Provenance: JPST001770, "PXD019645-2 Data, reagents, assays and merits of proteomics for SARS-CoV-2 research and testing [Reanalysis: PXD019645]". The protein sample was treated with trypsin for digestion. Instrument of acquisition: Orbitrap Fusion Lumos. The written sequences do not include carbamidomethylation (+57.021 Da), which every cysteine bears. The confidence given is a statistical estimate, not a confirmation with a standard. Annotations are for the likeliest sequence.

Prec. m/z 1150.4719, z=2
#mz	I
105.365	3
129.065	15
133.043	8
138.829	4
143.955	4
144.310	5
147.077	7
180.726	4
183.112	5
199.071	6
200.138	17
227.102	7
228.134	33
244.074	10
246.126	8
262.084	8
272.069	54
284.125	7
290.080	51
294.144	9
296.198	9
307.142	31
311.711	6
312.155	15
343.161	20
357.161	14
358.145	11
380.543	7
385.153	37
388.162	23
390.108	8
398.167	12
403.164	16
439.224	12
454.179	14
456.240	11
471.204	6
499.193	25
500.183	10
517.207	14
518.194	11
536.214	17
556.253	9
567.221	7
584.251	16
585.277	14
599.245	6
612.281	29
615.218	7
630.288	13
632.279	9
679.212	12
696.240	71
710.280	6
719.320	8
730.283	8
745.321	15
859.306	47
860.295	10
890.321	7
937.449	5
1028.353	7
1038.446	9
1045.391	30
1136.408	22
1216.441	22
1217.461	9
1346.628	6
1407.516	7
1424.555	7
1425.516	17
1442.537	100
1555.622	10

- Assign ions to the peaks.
  133.04 Imm-C(cam), 200.14 int(LN-CO), 227.10 int(PE), 228.13 int(LN), 262.08 a2, 272.07 b2-H2O, 284.13 int(PEG), 290.08 b2, 307.14 y2, 343.16 int(NID), 385.15 b3-H2O, 388.16 int(CLN), 390.11 int(CND), 398.17 int(PEGN), 403.16 b3, 499.19 b4-H2O, 500.18 b4-NH3, 517.21 b4, 518.19 y4-H2O, 536.21 y4, 612.28 b5-H2O, 630.29 b5, 679.21 y5-NH3, 696.24 y5, 745.32 b6, 859.31 y6, 937.45 b8-H2O, 1028.35 y7-NH3, 1045.39 y7, 1216.44 y9, 1424.56 y11-H2O, 1425.52 y11-NH3, 1442.54 y11, 1555.62 y12

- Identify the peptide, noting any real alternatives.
  ECLNIDIPEGNWYCNDCK (prob. 99%)